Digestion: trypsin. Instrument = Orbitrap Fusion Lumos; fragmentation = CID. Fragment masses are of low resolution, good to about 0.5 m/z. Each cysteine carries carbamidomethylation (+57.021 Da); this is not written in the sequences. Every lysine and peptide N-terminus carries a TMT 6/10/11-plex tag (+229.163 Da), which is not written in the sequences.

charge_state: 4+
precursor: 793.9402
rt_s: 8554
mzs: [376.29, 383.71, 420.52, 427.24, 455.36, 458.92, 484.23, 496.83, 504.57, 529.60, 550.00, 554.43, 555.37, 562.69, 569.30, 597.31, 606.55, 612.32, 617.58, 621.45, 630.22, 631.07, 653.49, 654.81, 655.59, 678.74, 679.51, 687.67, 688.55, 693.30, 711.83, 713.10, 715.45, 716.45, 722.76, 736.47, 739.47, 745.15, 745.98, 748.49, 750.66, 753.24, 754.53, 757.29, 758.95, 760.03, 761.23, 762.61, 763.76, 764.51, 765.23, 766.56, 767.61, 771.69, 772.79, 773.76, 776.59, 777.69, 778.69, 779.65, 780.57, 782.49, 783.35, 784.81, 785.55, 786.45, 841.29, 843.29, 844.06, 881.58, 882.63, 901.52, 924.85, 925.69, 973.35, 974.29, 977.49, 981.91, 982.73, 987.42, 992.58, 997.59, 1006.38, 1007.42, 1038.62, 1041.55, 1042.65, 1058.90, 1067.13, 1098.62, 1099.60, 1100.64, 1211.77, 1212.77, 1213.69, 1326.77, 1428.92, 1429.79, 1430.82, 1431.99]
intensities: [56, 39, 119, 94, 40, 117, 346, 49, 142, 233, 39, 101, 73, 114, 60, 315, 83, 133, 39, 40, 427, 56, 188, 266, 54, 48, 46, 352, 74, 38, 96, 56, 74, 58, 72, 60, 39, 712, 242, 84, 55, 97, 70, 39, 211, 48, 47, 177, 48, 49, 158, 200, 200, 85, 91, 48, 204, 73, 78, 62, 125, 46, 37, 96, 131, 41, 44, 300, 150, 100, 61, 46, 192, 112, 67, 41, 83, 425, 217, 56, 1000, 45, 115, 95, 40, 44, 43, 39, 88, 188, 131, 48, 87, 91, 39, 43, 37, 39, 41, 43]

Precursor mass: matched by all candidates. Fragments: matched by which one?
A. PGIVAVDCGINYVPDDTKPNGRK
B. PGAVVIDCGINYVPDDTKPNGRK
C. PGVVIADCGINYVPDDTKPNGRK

B

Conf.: confident, 99%
Labelled peaks:
m/z 376.29: y1
m/z 427.24: a3
m/z 455.36: b3
m/z 554.43: b4
m/z 562.69: y11³⁺
m/z 606.55: b10²⁺
m/z 630.22: y7²⁺
m/z 653.49: b5
m/z 687.67: y8²⁺
m/z 711.83: y15³⁺
m/z 745.15: b12²⁺
m/z 748.49: b6-H2O
m/z 766.56: b6
m/z 782.49: y5-H2O
m/z 785.55: b13-H2O²⁺
m/z 843.29: y11²⁺ or b14²⁺
m/z 881.58: b7
m/z 882.63: b7 isotope
m/z 924.85: y12²⁺
m/z 981.91: y13²⁺
m/z 1041.55: b8
m/z 1098.62: b9
m/z 1099.60: b9 isotope
m/z 1211.77: b10